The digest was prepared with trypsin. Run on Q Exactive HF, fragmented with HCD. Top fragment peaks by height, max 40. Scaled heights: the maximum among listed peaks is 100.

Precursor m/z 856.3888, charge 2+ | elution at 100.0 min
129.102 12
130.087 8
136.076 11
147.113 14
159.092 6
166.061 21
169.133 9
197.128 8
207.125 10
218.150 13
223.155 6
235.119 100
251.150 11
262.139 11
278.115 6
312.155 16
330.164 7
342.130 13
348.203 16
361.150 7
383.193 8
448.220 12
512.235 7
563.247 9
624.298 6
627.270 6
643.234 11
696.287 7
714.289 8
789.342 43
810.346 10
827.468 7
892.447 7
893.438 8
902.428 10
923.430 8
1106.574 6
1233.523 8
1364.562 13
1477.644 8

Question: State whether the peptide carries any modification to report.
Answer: Negative.

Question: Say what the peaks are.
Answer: y1-18 at 129.10, y1-17 at 130.09, y1 at 147.11, Imm-W at 159.09, a2 at 207.13, internal HL-28 at 223.16, b2 at 235.12, internal HL at 251.15, y2 at 262.14, internal PED at 342.13, b3 at 348.20, y3 at 448.22, y4 at 563.25, internal PEDWD at 643.23, y6 at 789.34, b7 at 810.35, y7 at 902.43, b8 at 923.43, y10 at 1233.52, y11 at 1364.56, y12 at 1477.64

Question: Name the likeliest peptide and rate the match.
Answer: PHLMSEDIPEDWDK
Conf.: high
Alternatives: none

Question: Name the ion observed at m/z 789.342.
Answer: m/z 789.342 = y6; the last 6 residues (PEDWDK), charge 1+.

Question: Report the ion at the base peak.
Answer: The peak at m/z 235.119 is b2: the first 2 residues (PH), charge 1+.

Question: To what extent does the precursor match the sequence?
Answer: The theoretical m/z is 856.3852, which gives an error of +4.2 ppm.